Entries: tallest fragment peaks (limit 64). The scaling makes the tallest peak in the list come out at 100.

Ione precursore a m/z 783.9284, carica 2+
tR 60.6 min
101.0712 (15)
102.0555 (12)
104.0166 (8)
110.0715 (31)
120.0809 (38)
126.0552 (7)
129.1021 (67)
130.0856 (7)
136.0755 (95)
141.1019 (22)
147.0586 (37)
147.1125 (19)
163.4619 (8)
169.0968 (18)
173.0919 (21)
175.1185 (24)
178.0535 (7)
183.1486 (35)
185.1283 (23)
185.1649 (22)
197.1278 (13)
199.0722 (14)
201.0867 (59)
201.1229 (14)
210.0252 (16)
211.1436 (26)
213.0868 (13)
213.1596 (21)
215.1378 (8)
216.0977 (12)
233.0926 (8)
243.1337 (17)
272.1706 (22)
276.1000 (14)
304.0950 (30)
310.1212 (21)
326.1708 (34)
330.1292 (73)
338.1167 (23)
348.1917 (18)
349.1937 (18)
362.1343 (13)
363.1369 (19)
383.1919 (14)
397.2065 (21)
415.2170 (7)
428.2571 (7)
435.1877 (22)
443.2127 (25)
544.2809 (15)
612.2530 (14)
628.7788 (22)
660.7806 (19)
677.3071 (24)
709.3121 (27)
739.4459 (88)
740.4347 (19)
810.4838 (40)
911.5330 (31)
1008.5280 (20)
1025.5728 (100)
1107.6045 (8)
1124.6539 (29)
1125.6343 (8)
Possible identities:
1. AEELVNTAPLTGVPR: 99%
PTMs: none; Monoisotopic mass: 1565.8413 Da; Error: +0.6 ppm; Intensity explained: 33%; Backbone bonds with an ion: 10 of 14; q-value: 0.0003; Order not shown by the fragments: A1-E2, P9-T11, G12-V13
Interpreted peaks:
  1025.5728 y(10)
  739.4459 y(7)
  330.1292 b(3)
  201.0867 b(2)
  810.4838 y(8)
  911.5330 y(9)
  443.2127 b(4)
  175.1185 y(1)
  272.1706 y(2)
  173.0919 a(2)
  102.0555 Imm-E
  1107.6045 y(11)-NH3
  428.2571 y(4)
  415.2170 a(4)

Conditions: Biological source: Sus scrofa domesticus. Recorded for this sample: strain: primary endometrial cells; material: extracellular vesicles from cell culture medium; medium: DMEM without fetal bovine serum. Enzymatic digestion was performed using trypsin. What were the spectra measured on? Q Exactive.